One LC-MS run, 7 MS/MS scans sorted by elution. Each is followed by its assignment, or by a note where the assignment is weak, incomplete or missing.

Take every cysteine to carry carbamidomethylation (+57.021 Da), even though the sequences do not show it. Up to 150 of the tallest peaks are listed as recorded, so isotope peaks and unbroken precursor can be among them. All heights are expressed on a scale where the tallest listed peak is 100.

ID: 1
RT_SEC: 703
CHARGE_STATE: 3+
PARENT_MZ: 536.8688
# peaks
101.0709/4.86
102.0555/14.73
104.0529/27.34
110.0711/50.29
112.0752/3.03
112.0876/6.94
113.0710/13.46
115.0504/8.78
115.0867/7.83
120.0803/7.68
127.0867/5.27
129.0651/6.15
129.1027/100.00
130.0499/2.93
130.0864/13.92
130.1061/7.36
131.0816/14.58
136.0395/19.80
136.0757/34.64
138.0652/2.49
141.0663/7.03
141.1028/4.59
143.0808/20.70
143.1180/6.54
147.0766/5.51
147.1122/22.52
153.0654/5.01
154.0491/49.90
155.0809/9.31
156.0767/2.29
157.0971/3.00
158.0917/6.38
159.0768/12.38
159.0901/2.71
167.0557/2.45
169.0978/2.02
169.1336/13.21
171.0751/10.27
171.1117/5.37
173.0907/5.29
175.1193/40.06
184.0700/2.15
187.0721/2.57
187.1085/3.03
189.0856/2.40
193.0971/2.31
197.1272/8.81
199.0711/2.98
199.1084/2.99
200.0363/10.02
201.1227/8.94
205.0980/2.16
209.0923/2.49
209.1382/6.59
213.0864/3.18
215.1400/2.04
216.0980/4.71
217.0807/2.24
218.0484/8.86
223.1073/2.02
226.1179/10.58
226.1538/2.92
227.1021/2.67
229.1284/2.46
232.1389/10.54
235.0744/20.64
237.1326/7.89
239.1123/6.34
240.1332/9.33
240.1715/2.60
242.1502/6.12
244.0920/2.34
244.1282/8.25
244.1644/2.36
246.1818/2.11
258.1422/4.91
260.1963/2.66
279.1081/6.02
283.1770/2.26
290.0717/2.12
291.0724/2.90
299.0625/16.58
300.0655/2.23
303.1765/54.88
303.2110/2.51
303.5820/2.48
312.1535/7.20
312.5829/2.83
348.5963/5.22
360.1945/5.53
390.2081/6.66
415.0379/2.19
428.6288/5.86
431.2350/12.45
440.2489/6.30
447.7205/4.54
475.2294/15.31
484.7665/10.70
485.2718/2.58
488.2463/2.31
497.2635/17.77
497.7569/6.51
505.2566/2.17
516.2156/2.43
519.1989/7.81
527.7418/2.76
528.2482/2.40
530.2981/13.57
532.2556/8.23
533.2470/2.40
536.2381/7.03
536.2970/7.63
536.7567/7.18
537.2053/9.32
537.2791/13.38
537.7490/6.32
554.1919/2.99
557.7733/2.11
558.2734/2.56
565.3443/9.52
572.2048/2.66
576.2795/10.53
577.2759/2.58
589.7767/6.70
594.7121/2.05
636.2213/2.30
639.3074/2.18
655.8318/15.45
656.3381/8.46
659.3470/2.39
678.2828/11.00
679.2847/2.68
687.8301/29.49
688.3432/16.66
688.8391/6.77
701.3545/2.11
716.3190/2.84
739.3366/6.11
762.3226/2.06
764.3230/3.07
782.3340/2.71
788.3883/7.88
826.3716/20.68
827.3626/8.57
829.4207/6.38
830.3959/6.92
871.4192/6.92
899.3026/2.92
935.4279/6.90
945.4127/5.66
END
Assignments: none made
Proposed sequence: unknown

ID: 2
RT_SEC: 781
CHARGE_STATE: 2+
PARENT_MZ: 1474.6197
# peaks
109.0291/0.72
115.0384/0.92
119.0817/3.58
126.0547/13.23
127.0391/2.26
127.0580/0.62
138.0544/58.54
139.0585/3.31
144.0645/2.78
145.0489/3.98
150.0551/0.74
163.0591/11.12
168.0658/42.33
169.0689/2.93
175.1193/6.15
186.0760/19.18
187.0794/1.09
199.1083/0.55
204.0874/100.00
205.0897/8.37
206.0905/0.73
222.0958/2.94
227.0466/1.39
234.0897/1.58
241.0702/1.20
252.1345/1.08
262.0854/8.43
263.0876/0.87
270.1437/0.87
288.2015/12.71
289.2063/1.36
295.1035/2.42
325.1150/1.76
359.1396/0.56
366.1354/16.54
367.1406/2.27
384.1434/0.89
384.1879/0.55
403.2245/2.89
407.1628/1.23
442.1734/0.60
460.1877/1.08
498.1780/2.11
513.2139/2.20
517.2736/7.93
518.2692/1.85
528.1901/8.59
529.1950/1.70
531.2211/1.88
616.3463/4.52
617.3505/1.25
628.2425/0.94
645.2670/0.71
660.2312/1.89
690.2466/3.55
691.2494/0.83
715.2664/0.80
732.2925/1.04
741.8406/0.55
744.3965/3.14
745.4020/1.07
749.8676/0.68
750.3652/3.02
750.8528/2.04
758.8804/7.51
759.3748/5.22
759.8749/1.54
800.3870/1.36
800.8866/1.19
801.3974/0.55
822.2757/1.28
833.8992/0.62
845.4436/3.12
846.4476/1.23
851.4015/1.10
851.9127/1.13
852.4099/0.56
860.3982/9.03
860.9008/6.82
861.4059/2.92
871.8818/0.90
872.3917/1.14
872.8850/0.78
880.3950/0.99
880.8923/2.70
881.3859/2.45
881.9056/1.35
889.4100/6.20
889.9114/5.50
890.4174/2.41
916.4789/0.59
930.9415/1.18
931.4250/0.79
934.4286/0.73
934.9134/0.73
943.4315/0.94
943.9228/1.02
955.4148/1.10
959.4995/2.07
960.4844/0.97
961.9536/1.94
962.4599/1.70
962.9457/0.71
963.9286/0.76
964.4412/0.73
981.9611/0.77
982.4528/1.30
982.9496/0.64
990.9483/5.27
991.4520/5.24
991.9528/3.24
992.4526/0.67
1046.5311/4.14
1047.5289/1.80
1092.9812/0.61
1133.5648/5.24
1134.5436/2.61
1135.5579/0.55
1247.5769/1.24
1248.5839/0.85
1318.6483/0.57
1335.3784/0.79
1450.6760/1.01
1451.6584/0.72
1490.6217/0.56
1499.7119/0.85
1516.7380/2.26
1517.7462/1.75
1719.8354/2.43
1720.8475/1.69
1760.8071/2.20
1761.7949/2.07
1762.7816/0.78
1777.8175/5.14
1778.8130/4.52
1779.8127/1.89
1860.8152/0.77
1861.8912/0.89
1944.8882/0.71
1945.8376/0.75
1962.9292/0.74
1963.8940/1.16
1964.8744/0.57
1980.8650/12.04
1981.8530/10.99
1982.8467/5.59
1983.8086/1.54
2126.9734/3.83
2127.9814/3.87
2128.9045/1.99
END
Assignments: none made
Proposed sequence: no reliable match

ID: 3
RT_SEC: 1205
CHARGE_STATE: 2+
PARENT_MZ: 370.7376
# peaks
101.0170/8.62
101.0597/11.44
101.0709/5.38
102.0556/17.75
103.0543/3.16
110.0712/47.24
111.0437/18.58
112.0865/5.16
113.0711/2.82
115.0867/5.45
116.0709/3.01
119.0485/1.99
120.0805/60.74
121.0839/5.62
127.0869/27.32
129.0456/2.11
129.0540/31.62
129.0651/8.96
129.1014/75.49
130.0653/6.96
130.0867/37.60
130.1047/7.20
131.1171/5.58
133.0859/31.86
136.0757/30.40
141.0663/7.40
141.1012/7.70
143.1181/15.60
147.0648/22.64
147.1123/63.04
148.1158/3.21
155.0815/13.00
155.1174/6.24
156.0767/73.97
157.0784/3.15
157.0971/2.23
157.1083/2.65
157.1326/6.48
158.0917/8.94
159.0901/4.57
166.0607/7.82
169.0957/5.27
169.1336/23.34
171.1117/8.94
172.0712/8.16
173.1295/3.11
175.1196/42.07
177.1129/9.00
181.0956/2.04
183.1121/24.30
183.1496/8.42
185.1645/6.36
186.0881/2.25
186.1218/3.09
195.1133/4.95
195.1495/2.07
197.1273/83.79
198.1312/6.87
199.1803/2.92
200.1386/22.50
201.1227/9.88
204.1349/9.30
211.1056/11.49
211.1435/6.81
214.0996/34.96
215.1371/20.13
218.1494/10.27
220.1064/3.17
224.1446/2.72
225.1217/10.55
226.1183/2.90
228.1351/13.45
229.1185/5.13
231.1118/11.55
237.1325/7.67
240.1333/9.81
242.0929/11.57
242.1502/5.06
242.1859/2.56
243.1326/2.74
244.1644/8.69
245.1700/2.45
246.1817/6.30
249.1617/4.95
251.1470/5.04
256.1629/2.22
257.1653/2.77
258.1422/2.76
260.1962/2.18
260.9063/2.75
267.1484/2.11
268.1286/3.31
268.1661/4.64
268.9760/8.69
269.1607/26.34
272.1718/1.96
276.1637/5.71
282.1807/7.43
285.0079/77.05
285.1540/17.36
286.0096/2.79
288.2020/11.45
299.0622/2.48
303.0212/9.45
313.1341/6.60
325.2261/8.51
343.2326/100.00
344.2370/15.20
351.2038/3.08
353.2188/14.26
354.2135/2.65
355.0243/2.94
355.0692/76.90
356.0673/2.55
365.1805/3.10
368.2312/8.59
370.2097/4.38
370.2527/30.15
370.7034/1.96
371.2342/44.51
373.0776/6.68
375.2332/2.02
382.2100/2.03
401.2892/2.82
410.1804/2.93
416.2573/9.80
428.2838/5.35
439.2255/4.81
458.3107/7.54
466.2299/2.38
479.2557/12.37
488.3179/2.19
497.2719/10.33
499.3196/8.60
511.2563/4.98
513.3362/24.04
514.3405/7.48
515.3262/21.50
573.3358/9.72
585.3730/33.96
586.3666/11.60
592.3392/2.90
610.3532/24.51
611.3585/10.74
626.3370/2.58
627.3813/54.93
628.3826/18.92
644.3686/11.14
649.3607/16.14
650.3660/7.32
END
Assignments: {"129.1014": "y1-H2O", "130.0867": "y1-NH3", "130.1047": "y1-H2O iso1", "147.1123": "y1", "148.1158": "y1 iso1", "200.1386": "a2", "211.1056": "b2-NH3", "228.1351": "b2", "246.1817": "y2", "267.1484": "b3-H2O", "268.1286": "b3-NH3", "268.1661": "internal-GLP", "285.1540": "b3", "343.2326": "y3", "344.2370": "y3 iso1", "382.2100": "internal-NGLP", "513.3362": "y5", "514.3405": "y5 iso1", "610.3532": "y6-NH3", "611.3585": "y6-NH3 iso1", "627.3813": "y6", "628.3826": "y6 iso1"}
Proposed sequence: INGLPVK (85%) / another sequence or form (15%)

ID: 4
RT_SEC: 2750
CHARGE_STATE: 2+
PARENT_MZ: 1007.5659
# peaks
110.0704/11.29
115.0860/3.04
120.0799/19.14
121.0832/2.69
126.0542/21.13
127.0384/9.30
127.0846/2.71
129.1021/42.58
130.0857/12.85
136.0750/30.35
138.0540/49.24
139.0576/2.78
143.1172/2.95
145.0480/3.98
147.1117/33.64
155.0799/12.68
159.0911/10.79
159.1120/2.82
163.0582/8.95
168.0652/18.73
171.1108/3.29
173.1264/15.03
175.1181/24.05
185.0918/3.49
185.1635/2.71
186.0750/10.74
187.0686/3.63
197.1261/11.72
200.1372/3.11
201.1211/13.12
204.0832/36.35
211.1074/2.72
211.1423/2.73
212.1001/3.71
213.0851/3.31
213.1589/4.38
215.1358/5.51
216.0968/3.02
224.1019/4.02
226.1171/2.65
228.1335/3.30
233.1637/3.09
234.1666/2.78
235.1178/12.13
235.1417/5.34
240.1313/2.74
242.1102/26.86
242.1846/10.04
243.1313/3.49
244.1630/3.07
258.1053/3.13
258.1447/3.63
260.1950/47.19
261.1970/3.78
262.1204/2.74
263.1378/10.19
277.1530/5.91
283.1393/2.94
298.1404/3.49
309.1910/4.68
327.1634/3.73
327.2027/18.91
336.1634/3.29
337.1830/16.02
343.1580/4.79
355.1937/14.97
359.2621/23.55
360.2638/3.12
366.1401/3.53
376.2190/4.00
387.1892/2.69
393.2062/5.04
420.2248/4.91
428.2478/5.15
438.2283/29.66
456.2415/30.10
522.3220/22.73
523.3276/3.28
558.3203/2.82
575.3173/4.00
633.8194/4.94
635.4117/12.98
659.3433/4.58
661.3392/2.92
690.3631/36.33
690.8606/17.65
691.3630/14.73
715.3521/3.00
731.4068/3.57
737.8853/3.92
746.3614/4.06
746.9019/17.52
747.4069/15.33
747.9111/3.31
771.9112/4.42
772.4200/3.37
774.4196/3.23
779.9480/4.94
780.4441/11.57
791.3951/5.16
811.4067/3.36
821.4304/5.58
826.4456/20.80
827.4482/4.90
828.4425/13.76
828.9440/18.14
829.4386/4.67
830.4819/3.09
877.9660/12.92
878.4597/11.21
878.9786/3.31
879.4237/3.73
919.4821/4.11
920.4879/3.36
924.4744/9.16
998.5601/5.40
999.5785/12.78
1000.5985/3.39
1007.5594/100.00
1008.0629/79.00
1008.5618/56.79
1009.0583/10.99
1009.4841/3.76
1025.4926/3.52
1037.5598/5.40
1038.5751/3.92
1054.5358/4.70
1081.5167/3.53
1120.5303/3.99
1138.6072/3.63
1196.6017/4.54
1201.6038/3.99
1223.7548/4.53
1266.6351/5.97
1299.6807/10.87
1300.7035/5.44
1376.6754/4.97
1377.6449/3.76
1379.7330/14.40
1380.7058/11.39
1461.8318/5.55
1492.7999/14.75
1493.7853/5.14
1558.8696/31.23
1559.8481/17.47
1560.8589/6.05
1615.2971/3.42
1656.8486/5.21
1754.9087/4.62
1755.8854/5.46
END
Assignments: none made
Proposed sequence: unassigned

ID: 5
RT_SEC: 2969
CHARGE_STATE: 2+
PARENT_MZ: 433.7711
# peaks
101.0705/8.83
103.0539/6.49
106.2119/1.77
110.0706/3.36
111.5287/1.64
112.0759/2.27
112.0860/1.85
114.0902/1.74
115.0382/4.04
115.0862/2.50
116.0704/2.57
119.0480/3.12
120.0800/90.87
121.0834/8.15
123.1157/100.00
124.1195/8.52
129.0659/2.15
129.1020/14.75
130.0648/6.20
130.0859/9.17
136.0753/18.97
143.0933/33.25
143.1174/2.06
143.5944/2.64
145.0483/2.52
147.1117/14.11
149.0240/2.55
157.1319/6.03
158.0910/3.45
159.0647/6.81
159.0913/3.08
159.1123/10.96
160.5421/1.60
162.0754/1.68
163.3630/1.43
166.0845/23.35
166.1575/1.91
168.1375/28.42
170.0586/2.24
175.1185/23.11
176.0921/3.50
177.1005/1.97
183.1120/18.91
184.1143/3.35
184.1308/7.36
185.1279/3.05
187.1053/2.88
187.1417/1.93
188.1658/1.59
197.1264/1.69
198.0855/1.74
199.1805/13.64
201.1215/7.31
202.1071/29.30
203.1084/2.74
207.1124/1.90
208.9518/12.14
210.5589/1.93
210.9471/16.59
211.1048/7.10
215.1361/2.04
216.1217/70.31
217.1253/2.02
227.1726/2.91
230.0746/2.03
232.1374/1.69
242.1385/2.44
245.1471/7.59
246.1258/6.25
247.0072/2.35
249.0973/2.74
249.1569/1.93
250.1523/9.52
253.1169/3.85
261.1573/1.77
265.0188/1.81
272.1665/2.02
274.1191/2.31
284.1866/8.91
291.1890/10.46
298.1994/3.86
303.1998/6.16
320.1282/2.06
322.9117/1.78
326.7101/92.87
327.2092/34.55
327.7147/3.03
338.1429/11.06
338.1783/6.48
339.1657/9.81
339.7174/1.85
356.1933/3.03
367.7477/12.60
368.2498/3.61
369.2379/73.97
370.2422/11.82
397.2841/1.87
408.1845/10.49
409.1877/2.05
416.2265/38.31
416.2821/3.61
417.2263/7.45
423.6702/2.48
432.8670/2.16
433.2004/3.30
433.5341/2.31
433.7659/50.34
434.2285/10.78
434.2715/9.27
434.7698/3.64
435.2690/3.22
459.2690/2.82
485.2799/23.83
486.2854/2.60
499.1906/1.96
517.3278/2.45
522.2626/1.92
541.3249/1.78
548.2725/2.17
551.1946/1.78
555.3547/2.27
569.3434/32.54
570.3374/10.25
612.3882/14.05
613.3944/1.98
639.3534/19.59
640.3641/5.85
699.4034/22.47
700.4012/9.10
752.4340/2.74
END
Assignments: none made
Proposed sequence: no reliable match

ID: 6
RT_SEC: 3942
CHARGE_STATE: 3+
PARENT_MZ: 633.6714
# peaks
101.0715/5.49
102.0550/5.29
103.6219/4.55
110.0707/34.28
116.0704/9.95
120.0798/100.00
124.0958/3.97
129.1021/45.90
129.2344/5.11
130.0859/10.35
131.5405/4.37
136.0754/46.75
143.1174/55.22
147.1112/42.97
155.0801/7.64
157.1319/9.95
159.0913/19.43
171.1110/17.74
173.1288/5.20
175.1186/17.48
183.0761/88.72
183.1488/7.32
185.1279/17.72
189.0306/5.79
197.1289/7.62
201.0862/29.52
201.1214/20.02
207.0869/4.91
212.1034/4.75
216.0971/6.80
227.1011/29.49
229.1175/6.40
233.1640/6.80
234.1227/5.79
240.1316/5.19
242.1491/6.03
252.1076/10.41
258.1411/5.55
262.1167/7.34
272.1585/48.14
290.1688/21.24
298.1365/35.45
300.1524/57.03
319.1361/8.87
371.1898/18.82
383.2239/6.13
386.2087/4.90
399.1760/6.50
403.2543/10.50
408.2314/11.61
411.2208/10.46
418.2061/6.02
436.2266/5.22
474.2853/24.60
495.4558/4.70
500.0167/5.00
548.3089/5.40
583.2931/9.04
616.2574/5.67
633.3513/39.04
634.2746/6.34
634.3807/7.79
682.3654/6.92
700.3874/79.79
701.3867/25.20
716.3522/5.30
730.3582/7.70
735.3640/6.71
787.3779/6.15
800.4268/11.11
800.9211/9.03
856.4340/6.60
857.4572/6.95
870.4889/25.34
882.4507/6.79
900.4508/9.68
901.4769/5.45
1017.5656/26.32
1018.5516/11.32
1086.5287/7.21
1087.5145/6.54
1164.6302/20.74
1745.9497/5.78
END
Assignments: none made
Proposed sequence: unknown

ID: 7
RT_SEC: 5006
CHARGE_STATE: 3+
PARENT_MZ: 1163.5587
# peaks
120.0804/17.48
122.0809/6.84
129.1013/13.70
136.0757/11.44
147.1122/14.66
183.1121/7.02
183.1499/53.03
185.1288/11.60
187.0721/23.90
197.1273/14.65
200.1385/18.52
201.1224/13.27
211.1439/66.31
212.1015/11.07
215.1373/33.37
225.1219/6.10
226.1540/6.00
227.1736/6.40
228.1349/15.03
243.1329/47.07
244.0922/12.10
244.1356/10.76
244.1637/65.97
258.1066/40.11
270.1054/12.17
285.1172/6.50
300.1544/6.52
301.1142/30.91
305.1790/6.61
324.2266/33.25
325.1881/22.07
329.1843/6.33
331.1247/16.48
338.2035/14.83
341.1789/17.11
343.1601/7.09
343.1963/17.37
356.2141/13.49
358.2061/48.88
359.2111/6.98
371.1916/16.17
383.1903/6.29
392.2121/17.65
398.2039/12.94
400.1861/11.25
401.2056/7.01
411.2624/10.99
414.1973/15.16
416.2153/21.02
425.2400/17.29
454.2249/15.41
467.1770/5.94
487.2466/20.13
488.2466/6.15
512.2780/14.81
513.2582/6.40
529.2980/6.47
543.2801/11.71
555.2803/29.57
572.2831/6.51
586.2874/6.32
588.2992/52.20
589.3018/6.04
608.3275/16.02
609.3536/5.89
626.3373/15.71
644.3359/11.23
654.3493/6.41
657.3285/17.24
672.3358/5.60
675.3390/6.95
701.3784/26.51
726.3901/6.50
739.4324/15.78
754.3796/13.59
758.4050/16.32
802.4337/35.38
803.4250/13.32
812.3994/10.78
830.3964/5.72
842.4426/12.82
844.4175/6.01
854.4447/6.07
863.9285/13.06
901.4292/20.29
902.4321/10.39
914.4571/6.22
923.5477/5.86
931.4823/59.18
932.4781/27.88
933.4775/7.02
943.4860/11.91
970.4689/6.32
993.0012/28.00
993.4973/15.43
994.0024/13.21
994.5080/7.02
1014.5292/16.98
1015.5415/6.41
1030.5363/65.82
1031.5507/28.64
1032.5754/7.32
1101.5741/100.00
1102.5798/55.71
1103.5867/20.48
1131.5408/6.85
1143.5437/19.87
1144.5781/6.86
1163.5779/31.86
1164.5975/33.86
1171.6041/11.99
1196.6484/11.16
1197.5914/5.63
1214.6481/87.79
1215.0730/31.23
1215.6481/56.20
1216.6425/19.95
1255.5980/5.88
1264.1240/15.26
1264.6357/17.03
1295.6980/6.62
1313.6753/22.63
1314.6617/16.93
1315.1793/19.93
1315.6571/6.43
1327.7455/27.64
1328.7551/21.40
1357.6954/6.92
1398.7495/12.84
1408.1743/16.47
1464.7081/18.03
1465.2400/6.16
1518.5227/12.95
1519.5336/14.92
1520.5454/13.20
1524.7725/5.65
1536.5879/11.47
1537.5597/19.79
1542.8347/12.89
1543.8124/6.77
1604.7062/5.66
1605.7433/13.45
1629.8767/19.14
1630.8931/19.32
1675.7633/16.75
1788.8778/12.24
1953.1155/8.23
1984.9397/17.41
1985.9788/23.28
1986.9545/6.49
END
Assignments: none made
Proposed sequence: unassigned

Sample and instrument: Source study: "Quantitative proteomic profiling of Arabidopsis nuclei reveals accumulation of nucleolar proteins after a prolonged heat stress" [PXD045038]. Derived from Arabidopsis thaliana. Conditions of this sample: strain: Col-0; material: seedling nuclei; time: 15-day-old seedlings; medium: MS medium with 1% sucrose; extract: nuclear protein extract. The digestion used trypsin. The spectra were recorded on Q Exactive Plus.